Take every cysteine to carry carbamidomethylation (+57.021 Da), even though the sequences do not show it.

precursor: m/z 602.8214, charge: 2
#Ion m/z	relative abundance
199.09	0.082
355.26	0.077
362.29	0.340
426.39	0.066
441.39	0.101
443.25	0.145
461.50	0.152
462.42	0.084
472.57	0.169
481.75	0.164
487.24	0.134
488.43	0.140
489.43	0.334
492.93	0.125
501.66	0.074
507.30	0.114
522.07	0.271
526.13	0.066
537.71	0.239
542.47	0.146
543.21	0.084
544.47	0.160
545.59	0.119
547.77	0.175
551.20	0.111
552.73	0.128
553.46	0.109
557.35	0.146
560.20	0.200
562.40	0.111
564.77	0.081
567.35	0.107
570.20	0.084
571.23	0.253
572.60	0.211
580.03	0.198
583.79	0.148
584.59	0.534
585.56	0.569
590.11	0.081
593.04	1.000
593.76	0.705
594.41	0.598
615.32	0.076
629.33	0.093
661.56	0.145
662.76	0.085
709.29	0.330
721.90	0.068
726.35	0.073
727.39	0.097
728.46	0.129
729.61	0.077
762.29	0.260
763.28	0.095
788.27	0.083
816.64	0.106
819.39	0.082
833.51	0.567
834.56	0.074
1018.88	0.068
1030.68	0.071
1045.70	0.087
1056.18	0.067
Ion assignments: 593.76 -> precursor-H2O²⁺ | 833.51 -> y8 | 362.29 -> y3 | 544.47 -> b5 | 461.50 -> y4 | 542.47 -> y5-H2O | 661.56 -> y6 | 443.25 -> b4 | 727.39 -> b7-NH3 | 355.26 -> b3-NH3 | 834.56 -> y8 iso1 | 726.35 -> b7-H2O | 1030.68 -> a10 | 1018.88 -> y10 | 526.13 -> b5-H2O | 426.39 -> b4-NH3
Best candidate: WGQATTVVNTK
Conf.: 99%
Runners-up: nothing close
Mods: none
Elemental formula: C53H85N15O17
Monoisotopic mass: 1203.6248 Da
Precursor mass error: +2.9 ppm
Share of listed intensity explained: 25%
Residues the ladder does not order: G2-Q3, T6-V7, N9-K11

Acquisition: Organism: Serendipita vermifera MAFF 305830. Conditions of this sample: method: 2D LC-MS/MS, LTQ Orbitrap. Proteolysis was carried out with trypsin. Fragment tolerance: 0.5 m/z.